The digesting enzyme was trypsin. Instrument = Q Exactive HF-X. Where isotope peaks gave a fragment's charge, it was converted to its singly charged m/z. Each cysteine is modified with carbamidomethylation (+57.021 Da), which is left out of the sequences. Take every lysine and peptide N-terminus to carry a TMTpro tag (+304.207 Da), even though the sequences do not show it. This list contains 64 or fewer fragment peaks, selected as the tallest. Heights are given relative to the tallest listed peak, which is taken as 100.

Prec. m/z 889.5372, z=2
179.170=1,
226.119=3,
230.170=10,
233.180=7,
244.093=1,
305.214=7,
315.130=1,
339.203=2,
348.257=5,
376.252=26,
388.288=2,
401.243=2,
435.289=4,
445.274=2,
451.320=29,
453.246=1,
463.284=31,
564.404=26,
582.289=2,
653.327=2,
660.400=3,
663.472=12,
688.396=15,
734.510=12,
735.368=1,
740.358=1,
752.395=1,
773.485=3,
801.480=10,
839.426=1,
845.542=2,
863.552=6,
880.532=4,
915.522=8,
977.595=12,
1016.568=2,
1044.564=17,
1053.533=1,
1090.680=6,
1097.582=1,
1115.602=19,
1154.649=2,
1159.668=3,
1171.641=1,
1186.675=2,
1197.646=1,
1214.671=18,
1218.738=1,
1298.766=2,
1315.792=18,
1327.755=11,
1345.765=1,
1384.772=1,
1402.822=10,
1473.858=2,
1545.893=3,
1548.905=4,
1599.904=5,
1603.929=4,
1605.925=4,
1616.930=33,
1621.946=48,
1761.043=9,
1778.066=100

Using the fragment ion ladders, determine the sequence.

From precursor m/z 889.5372 and charge 2+, the neutral mass comes to 1777.060 Da.

From a start of water plus a proton (19.018), the y ions read from the C-terminal end:
y1 451.320: +432.302 = K(+304.21)
y2 564.404: +113.084 = L/I
y3 663.472: +99.068 = V
y4 734.510: +71.038 = A
y5 863.552: +129.042 = E
y6 977.595: +114.043 = N
y7 1090.680: +113.085 = L/I
y8 1218.738: +128.058 = Q
y9 1315.792: +97.054 = P
y10 1402.822: +87.030 = S
Delta mass, final y ion to intact peptide (MH+): 375.25 = A with the terminal +304.21

For the b series, read from the N-terminus and start from a proton (1.007):
b1 376.252: +375.245 = A with the terminal +304.21
b2 463.284: +87.032 = S
b4 688.396: +225.112 = perhaps P + Q (order unknown)
b5 801.480: +113.084 = L/I
b6 915.522: +114.042 = N
b7 1044.564: +129.042 = E
b8 1115.602: +71.038 = A
b9 1214.671: +99.069 = V
b10 1327.755: +113.084 = L/I
What is left from the last b ion to MH+ less water: 432.30 = K(+304.21)

The matching peptide is ASPQLNEAVLK; 1777.059 Da is its calculated mass. The steps do not tell L from I, so the letters chosen there are not shown by the ladders.

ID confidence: firm
Peak annotations: 451.32 = y1; 564.40 = y2; 663.47 = y3; 734.51 = y4; 863.55 = y5; 977.60 = y6; 1090.68 = y7; 1218.74 = y8; 1315.79 = y9; 1402.82 = y10; 376.25 = b1; 463.28 = b2; 688.40 = b4; 801.48 = b5; 915.52 = b6; 1044.56 = b7; 1115.60 = b8; 1214.67 = b9; 1327.76 = b10; 845.54 = y5-H2O; 1298.77 = y9-NH3; 445.27 = b2-H2O; 1097.58 = b8-H2O; 1197.65 = b9-NH3; 348.26 = a1; 435.29 = a2; 660.40 = a4; 773.49 = a5; 1016.57 = a7; 1186.68 = a9; 880.53 = precursor-H2O++; 1778.07 = precursor; 226.12 = PQ internal; 244.09 = NE internal; 315.13 = NEA internal; 339.20 = PQL internal; 453.25 = PQLN internal; 582.29 = PQLNE internal; 653.33 = PQLNEA internal; 305.21 = intact tag